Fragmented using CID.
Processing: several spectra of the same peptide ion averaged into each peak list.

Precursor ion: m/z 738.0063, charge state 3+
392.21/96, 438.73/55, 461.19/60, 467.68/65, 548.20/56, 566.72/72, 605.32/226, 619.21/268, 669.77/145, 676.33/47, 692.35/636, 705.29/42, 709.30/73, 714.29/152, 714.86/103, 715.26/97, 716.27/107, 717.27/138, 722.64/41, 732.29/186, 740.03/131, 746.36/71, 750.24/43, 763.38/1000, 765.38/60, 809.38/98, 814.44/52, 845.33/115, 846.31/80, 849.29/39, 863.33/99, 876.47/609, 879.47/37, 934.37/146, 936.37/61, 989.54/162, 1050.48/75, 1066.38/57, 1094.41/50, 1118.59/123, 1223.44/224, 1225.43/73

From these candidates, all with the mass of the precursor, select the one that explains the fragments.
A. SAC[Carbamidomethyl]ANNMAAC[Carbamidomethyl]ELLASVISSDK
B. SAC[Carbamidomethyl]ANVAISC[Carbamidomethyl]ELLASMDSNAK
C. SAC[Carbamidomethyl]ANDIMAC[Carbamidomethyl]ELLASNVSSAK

Answer: C, SAC[Carbamidomethyl]ANDIMAC[Carbamidomethyl]ELLASNVSSAK.

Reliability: high
Annotation: y4 = 392.21 | y9 2+ = 438.73 | y6 = 605.32 | b6 = 619.21 | y7 = 692.35 | b7-H2O = 714.29 | b7-NH3 = 715.26 | b7 = 732.29 | y8-NH3 = 746.36 | y8 = 763.38 | b8-H2O = 845.33 | b8-NH3 = 846.31 | b8 = 863.33 | y9 = 876.47 | b9 = 934.37 | y10 = 989.54 | y11 = 1118.59 | b11 = 1223.44